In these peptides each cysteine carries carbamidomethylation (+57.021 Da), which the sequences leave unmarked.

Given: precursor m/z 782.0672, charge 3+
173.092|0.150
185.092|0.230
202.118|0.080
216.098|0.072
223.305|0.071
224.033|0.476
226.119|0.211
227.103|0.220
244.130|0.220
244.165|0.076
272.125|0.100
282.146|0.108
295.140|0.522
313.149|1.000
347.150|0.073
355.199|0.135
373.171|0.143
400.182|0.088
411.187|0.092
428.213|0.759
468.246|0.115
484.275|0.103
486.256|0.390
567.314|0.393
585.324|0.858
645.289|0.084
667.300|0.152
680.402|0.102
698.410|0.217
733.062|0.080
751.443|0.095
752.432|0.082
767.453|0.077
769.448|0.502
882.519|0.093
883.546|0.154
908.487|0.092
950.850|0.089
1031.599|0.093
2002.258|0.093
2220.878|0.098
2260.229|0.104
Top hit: TAAELVLALSSPTTASAASSSPSQP
P(correct): 90%
Not ruled out: none
PTMs: none; Monoisotopic mass: 2343.1805 Da; Precursor mass error: -0.3 ppm; Matched intensity: 68%; Cleavages seen: 9 of 24; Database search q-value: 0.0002; Protein match: Putative PLP-dependent glutamine-scyllo-inositol transaminase (NVIE_023850, A0A060HT36); Location: 358-382; Organism: Nitrososphaera viennensis; Observed mass: 2343.180 Da; Residues the ladder does not order: T1-A2, S10-S21, P22-P25
Peak labels: b2 at 173.09, SP internal at 185.09, SQ internal at 216.10, b3-H2O at 226.12, y2-NH3 at 227.10, b3 at 244.13, AAE internal at 272.13, y3-H2O at 313.15, b4 at 373.17, SPSQ internal at 400.18, y4-NH3 at 411.19, y4 at 428.21, b5-H2O at 468.25, b5 at 486.26, b6-H2O at 567.31, b6 at 585.32, b7-H2O at 680.40, b7 at 698.41, b8-H2O at 751.44, b8 at 769.45, b9 at 882.52

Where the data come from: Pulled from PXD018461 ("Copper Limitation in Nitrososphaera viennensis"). Organism(s): Nitrososphaera viennensis EN76. Experimental condition: strain: EN76; material: cells; treatment: copper limitation (TETA chelator); time: 13 days; extract: TRIzol protein extract. Peptides were generated by digestion with trypsin. Measurements were performed with Q Exactive Plus as the instrument. Fragment peaks have been charge-reduced to 1+ wherever their charge could be determined.